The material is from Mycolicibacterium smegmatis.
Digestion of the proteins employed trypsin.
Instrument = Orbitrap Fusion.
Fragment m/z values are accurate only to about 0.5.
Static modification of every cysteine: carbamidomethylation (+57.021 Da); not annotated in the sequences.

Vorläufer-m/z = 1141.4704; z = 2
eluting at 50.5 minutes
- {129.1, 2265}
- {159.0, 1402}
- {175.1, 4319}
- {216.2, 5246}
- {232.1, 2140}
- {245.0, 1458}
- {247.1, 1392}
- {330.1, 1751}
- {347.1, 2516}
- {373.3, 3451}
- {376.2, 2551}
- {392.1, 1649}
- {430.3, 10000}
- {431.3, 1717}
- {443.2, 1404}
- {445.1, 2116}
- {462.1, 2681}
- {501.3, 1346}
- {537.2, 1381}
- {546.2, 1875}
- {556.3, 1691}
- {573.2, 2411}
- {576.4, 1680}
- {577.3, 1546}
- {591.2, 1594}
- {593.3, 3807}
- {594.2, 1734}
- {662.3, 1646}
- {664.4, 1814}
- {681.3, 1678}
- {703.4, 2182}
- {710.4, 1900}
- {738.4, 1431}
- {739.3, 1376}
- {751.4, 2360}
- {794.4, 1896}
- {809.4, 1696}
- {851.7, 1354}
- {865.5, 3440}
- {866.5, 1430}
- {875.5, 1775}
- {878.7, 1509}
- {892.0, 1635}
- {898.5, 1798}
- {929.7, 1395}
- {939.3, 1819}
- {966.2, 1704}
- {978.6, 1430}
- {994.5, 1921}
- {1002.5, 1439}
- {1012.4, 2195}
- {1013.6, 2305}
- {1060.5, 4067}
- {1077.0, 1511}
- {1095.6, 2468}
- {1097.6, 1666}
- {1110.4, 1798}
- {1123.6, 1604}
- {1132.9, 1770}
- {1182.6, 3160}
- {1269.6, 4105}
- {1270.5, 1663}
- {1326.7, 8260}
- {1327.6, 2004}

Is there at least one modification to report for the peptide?
Yes. On the peptide: oxidation on M8.

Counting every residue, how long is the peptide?
The peptide has 21 residues.

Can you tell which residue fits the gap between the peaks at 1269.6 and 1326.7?
Difference 57.1, in line with glycine (G) (residue mass 57.0).

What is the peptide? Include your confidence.
TNMDEFAM(+15.99)GSSTENSAYGPTR (prob. 0.99)

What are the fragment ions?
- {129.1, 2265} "unassigned"
- {159.0, 1402} "unassigned"
- {175.1, 4319} "y1+"
- {216.2, 5246} "b2+"
- {232.1, 2140} "unassigned"
- {245.0, 1458} "unassigned"
- {247.1, 1392} "unassigned"
- {330.1, 1751} "unassigned"
- {347.1, 2516} "b3+"
- {373.3, 3451} "y3+"
- {376.2, 2551} "unassigned"
- {392.1, 1649} "unassigned"
- {430.3, 10000} "y4+"
- {431.3, 1717} "y4+ iso1"
- {443.2, 1404} "unassigned"
- {445.1, 2116} "b4-NH3+"
- {462.1, 2681} "b4+"
- {501.3, 1346} "unassigned"
- {537.2, 1381} "unassigned"
- {546.2, 1875} "unassigned"
- {556.3, 1691} "unassigned"
- {573.2, 2411} "b5-H2O+"
- {576.4, 1680} "unassigned"
- {577.3, 1546} "unassigned"
- {591.2, 1594} "b5+"
- {593.3, 3807} "y5+"
- {594.2, 1734} "y5+ iso1"
- {662.3, 1646} "unassigned"
- {664.4, 1814} "y6+"
- {681.3, 1678} "unassigned"
- {703.4, 2182} "unassigned"
- {710.4, 1900} "a6+"
- {738.4, 1431} "b6+"
- {739.3, 1376} "unassigned"
- {751.4, 2360} "y7+"
- {794.4, 1896} "unassigned"
- {809.4, 1696} "b7+"
- {851.7, 1354} "unassigned"
- {865.5, 3440} "y8+"
- {866.5, 1430} "y8+ iso1"
- {875.5, 1775} "unassigned"
- {878.7, 1509} "unassigned"
- {892.0, 1635} "unassigned"
- {898.5, 1798} "unassigned"
- {929.7, 1395} "unassigned"
- {939.3, 1819} "b8-NH3+"
- {966.2, 1704} "unassigned"
- {978.6, 1430} "unassigned"
- {994.5, 1921} "y9+"
- {1002.5, 1439} "unassigned"
- {1012.4, 2195} "unassigned"
- {1013.6, 2305} "unassigned"
- {1060.5, 4067} "unassigned"
- {1077.0, 1511} "unassigned"
- {1095.6, 2468} "y10+"
- {1097.6, 1666} "unassigned"
- {1110.4, 1798} "unassigned"
- {1123.6, 1604} "unassigned"
- {1132.9, 1770} "unassigned"
- {1182.6, 3160} "y11+"
- {1269.6, 4105} "y12+"
- {1270.5, 1663} "unassigned"
- {1326.7, 8260} "y13+"
- {1327.6, 2004} "y13+ iso1"